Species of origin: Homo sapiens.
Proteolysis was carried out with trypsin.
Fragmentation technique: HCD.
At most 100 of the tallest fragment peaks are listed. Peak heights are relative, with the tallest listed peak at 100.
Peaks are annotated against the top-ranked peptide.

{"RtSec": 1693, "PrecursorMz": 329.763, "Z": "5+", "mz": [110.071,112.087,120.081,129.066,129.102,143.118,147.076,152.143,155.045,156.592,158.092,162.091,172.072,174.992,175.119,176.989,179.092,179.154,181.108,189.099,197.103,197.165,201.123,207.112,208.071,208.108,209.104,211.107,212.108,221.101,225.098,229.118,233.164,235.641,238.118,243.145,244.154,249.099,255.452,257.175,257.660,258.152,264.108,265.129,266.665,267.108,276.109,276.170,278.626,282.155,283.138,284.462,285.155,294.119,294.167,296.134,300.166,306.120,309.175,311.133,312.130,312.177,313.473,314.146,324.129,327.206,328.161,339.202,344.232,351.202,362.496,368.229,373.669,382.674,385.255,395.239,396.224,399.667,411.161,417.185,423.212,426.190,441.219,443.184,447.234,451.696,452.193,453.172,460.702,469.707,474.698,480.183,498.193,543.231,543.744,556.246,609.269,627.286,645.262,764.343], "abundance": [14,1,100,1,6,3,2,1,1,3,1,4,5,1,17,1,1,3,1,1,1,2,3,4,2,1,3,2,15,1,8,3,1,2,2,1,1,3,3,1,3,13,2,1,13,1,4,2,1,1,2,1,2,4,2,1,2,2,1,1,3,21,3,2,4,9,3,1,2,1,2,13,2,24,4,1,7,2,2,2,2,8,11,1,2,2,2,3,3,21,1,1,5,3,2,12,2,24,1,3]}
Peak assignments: 175.119 is y1 +R, 312.177 is y2 +H, 156.592 is y2^2, 441.219 is y3 +E, 556.246 is y4 +D, 278.626 is y4^2, 627.286 is y5 +A, 314.146 is y5^2, 764.343 is y6 +H, 382.674 is y6^2, 255.452 is y6^3, 426.190 is y7^2 +S, 284.462 is y7^3, 469.707 is y8^2 +S, 313.473 is y8^3, 362.496 is y9^3 +F, 276.170 is b2 +FK, 447.234 is b4 +NG, 158.092 is y1-NH3, 294.167 is y2-H2O, 423.212 is y3-H2O, 212.108 is y3-H2O^2, 609.269 is y5-H2O, 373.669 is y6-H2O^2, 417.185 is y7-H2O^2, 460.702 is y8-H2O^2, 172.072 is internal NG, 181.108 is internal HA-CO, 197.103 is internal SH-CO, 209.104 is internal HA, 225.098 is internal SH, 243.145 is internal KN, 249.099 is internal EH-H2O, 267.108 is internal EH, 285.155 is internal NGL, 294.119 is internal SSH-H2O, 296.134 is internal SHA, 300.166 is internal KNG, 312.130 is internal SSH, 324.129 is internal HAD, 411.161 is internal SHAD, 453.172 is internal HADE, 110.071 is Imm-H, 112.087 is Imm-R-NH3, 120.081 is Imm-F
Leading candidate: FKNGLFSSHADEHR
Est. probability: 99%
Mods: none; Calculated mass: 1643.7805 Da; Intensity explained: 68%; Cleavages seen: 11 of 13; Protein match: Ectonucleoside triphosphate diphosphohydrolase 7 (ENTPD7, Q9NQZ7); Residues: 459-472; Taxon: Homo sapiens